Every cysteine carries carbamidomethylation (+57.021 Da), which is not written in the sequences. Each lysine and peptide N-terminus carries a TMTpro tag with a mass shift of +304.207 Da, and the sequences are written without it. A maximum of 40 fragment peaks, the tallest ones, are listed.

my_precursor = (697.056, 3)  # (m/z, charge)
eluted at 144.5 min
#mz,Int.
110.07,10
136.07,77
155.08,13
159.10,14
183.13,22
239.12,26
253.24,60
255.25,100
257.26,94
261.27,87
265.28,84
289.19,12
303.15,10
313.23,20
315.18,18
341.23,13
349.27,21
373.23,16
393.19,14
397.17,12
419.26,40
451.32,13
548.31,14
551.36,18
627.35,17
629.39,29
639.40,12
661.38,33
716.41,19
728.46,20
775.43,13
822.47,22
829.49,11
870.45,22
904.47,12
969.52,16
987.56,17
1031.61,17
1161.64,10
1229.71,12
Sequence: ENLNEVVSALTAQQIR
ID confidence: 90%
Mods: only the fixed ones; Matched intensity: 11%; Bonds covered: 7 of 15; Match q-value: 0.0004; Source protein: LysM and putative peptidoglycan-binding domain-containing protein 3 (Lysmd3, G3HL69); Protein positions: 179-194; Organism: Cricetulus griseus; Measured neutral mass: 2088.146 Da
Peaks accounted for: b2 (548.31), b3 (661.38), y6 (716.41), b4 (775.43), y7 (829.49), b5 (904.47), y9 (987.56)

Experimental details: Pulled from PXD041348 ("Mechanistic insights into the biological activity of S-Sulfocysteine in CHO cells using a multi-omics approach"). The biological material was derived from Cricetulus griseus. Experimental condition: run type: fraction series; strain: CHO-K1 GS; material: cells; extract: tryptic peptides, high pH reversed-phase fraction; fraction: fraction 3. The enzyme used for digestion was trypsin. Acquired on timsTOF Pro.